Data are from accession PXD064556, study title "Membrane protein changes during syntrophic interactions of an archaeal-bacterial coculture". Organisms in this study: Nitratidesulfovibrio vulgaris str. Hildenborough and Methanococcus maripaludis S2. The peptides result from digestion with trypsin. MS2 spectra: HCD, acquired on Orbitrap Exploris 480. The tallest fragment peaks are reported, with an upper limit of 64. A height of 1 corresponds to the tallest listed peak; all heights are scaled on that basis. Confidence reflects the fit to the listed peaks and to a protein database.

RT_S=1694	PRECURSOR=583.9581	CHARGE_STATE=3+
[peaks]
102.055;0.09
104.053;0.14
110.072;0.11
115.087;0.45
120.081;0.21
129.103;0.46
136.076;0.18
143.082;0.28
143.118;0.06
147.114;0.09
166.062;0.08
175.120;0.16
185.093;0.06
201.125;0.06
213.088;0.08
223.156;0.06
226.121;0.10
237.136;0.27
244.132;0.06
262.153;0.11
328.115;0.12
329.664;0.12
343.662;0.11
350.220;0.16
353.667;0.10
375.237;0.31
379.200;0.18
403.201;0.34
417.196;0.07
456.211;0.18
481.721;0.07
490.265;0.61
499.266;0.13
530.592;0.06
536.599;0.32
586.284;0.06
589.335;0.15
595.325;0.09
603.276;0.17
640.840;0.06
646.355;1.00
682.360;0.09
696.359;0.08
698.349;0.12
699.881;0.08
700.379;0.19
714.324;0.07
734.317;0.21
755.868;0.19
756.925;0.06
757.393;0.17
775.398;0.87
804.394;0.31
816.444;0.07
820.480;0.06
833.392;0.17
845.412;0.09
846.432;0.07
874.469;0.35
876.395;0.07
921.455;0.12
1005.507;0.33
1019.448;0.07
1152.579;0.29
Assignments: 175.120 [y1 +R], 262.153 [y2 +S], 375.237 [y3 +L], 490.265 [y4 +D], 589.335 [y5 +V], 646.355 [y6 +G], 775.398 [y7 +E], 874.469 [y8 +V], 1005.507 [y9 +M], 1152.579 [y10 +F], 640.840 [y11^2 +K], 698.349 [y12^2 +D], 755.868 [y13^2 +D], 804.394 [y14^2 +P], 536.599 [y14^3], 143.082 [b2 +AA], 876.395 [b8], 757.393 [y7-18], 379.200 [y7-18^2], 115.087 [a2], 185.093 [internal PD-28], 201.125 [internal LS], 213.088 [internal PD], 244.132 [internal DK], 328.115 [internal PDD], 456.211 [internal PDDK], 603.276 [internal PDDKF], 734.317 [internal PDDKFM], 102.055 [immonium E], 104.053 [immonium M], 120.081 [immonium F]
Peptide candidates: {"AAPDDKFMVEGVDLSR": 0.99}
Elemental formula: C75H120N20O26S | Calculated mass: 1748.8403 Da | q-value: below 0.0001 | Order not fixed by the main ion series: none